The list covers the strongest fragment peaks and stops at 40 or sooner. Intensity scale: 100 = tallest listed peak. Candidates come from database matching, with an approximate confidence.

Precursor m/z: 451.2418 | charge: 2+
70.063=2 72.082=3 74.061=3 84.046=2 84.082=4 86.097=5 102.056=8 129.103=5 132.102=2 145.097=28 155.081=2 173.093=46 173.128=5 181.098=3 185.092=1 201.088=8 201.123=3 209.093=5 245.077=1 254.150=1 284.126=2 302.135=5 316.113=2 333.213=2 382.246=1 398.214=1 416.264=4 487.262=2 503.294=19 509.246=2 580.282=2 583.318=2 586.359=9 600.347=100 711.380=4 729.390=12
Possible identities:
  TAEPSGRAL - 0.98
Chemical formula: C37H64N12O14
Monoisotopic mass: 900.4665 Da
Error: +2.8 ppm
Intensity explained: 83%
Cleavages seen: 5 of 8
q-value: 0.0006
Source protein: Protein FAM219B (FAM219B, Q5XKK7)
Location: 3-11
Precursor neutral mass: 900.469 Da
Order not shown by the fragments: T1-A2, G6-A8
Assigned peaks: 74.06 = a1+ | 84.05 = imm E-H2O | 86.10 = imm L/I | 102.06 = imm E | 132.10 = y1+ | 145.10 = a2+ | 155.08 = b2-H2O+ | 173.09 = b2+ | 185.09 = PS internal | 201.09 = AE internal | 284.13 = b3-H2O+ | 302.14 = b3+ | 398.21 = PSGR internal | 416.26 = y4+ | 503.29 = y5+ | 583.32 = y6-NH3+ | 600.35 = y6+ | 711.38 = y7-H2O+ | 729.39 = y7+

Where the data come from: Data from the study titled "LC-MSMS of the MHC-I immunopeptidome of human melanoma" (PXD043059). Derived from Homo sapiens. Digestion: none; peptides measured without protease treatment. Analysis was carried out on orbitrap.